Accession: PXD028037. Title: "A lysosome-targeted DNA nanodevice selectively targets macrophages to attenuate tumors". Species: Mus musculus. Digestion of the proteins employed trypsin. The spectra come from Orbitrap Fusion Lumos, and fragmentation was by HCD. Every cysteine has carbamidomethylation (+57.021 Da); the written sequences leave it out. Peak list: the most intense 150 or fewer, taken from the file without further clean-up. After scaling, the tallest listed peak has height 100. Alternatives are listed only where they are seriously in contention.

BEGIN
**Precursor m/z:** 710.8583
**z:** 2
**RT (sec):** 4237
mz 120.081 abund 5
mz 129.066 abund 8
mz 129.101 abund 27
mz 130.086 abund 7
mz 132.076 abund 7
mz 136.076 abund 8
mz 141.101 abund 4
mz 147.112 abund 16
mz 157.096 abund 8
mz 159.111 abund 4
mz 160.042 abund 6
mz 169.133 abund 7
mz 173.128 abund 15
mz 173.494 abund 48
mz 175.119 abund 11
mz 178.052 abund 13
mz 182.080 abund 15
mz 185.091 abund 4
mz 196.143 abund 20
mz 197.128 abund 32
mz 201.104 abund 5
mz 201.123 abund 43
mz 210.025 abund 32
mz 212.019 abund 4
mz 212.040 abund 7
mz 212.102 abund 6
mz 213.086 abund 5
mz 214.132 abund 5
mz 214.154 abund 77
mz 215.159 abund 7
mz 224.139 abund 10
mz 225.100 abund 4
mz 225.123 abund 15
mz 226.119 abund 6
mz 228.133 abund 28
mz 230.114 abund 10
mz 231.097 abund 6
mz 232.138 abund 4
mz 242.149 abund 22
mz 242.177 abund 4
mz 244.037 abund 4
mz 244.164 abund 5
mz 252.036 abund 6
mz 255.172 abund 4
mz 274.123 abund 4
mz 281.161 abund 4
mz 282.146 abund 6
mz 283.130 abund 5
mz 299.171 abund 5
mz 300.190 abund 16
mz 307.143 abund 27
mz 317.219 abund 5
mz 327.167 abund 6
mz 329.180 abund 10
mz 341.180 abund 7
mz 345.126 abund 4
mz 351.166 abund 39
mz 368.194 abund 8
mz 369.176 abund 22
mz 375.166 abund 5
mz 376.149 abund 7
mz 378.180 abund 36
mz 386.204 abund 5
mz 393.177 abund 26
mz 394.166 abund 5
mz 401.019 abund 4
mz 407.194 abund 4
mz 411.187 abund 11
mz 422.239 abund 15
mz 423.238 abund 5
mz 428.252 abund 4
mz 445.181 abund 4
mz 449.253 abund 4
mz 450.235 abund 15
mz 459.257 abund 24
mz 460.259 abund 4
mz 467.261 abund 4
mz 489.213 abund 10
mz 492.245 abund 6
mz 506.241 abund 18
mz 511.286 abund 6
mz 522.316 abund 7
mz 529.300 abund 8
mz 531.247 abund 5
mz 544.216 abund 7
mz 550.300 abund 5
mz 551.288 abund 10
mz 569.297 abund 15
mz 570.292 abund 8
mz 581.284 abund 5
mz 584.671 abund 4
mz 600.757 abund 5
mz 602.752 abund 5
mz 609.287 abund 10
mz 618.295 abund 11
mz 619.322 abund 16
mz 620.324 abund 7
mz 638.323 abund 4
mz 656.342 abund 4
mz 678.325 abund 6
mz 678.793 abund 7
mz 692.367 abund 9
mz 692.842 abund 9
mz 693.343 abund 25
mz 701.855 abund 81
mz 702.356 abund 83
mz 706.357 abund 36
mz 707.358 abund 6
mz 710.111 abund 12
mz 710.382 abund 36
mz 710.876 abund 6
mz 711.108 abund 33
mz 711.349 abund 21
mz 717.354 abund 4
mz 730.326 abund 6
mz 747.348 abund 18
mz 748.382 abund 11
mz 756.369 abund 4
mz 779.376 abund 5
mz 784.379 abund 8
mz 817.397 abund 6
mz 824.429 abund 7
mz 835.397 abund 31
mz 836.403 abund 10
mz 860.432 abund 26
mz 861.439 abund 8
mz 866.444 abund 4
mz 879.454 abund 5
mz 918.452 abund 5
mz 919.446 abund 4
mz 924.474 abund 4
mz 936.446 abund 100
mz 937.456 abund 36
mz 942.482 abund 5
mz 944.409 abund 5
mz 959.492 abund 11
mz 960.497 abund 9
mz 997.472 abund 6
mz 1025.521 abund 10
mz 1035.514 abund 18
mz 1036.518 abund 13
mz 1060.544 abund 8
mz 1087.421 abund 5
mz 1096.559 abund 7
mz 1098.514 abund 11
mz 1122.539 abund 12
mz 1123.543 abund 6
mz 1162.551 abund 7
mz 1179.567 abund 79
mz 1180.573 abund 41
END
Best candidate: QIGSVTESLQACK (confidence 50%); QIGSVTESIQACK (confidence 50%)
Ions assigned, assuming the first:
129.101	y1-18
130.086	y1-17
147.112	y1
173.128	int VT-28
201.123	int VT
213.086	int TE-18
214.154	a2
215.159	a2 M+1
224.139	b2-18
225.123	b2-17
231.097	int TE
242.149	b2
281.161	b3-18
282.146	b3-17
299.171	b3
307.143	y2
329.180	int SLQ
368.194	b4-18
369.176	b4-17
378.180	y3
386.204	b4
467.261	b5-18
489.213	y4-17
506.241	y4
569.297	b6-17
581.284	y11-18^2
619.322	y5
620.324	y5 M+1
638.323	y12-17^2
701.855	parent-18^2
702.356	parent-17^2
706.357	y6
707.358	y6 M+1
784.379	b8-18
817.397	y7-18
835.397	y7
836.403	y7 M+1
936.446	y8
937.456	y8 M+1
1025.521	b10-18
1035.514	y9
1036.518	y9 M+1
1096.559	b11-18
1122.539	y10
1123.543	y10 M+1
1162.551	y11-17
1179.567	y11
1180.573	y11 M+1